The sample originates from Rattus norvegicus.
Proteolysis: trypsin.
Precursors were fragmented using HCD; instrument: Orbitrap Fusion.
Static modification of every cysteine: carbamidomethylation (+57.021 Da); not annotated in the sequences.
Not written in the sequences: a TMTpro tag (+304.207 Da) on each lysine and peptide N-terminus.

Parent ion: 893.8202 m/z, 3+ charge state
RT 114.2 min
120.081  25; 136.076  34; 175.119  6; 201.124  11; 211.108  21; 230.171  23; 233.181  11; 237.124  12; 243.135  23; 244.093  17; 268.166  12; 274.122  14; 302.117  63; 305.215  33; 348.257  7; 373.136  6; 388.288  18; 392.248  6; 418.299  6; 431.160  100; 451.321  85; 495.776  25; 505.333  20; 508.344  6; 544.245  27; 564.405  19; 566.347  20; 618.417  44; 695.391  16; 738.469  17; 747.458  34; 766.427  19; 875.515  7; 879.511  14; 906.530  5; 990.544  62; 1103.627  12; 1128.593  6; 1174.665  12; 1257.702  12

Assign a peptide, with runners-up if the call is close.
SLLEQDLATYITECSSLK (0.99)

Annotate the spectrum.
451.321: y1 | 564.405: y2 | 738.469: y4 | 1128.593: y7 | 392.248: b1 | 505.333: b2 | 618.417: b3 | 747.458: b4 | 875.515: b5 | 990.544: b6 | 1103.627: b7 | 1174.665: b8 | 1257.702: b9-H2O | 201.124: internal SL | 243.135: internal LE | 244.093: internal QD | 373.136: internal EQD | 136.076: Imm-Y | 305.215: cleaved tag

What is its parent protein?
Citron rho-interacting kinase (Cit, E9PSL7), residues 500 to 517.

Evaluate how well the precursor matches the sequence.
Theory gives m/z 893.8184; the error is then +2.0 ppm.

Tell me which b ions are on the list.
b1, b2, b3, b4, b5, b6, b7 and b8.

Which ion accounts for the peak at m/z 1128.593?
The ion y7 gives the peak at m/z 1128.593; it corresponds to the last 7 residues (TECSSLK), charge 1+.